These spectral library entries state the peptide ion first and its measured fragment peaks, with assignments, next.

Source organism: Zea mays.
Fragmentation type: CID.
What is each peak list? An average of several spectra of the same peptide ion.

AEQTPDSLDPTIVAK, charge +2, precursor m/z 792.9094
317.213 10 y3
329.140 33 b3
385.165 12
386.162 7
387.144 10
402.191 6 a4
412.176 12 b4-H2O
430.186 61 b4
555.790 12
578.307 27 y11^2
628.393 37 y6
628.831 18 y12^2
636.311 21
675.343 7
683.854 16 y13-H2O^2
692.860 14 y13^2
740.840 21
741.883 27
743.419 25 y7
775.387 7
783.892 35 precursor-H2O^2
784.393 39 precursor-H2O^2 M+1
795.381 12
839.403 7
842.375 9 b8
856.499 12 y8
938.472 6
943.531 10 y9
957.402 8 b9
1058.558 9 y10
1155.610 100 y11
1256.656 17 y12
1271.623 13
Confidence: 99%